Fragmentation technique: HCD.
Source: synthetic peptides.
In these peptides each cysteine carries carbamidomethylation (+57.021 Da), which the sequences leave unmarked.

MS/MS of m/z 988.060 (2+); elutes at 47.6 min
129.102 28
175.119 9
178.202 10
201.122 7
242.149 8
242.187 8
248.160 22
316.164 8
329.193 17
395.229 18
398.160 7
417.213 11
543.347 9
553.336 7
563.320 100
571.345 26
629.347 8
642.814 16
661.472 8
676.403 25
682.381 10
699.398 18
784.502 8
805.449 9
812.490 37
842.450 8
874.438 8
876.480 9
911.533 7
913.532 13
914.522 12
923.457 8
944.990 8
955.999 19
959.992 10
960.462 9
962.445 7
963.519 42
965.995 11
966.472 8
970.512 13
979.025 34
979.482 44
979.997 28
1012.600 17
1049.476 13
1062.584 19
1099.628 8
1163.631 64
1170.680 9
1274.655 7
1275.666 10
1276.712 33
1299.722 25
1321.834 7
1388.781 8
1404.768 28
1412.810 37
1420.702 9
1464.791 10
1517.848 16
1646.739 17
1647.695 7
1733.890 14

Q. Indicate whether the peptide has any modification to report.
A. None to report.

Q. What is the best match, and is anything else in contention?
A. {"KLSEIQITVSAELPAFTK": "very high"}

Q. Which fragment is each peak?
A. y1-18 = 129.102, LS internal = 201.122, IQ internal = 242.149, b2 = 242.187, y2 = 248.160, PAF internal = 316.164, y3 = 395.229, PAFT internal = 417.213, a5 = 543.347, b5-18 = 553.336, y5 = 563.320, b5 = 571.345, y6 = 676.403, b6-17 = 682.381, b6 = 699.398, y7 = 805.449, b7 = 812.490, y8 = 876.480, b8 = 913.532, y9 = 963.519, b9 = 1012.600, y10 = 1062.584, b10 = 1099.628, y11 = 1163.631, b11 = 1170.680, y12 = 1276.712, b12 = 1299.722, y13 = 1404.768, b13 = 1412.810, y14 = 1517.848

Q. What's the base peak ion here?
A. The m/z 563.320 peak is y5, meaning the last 5 residues (PAFTK), charge 1+.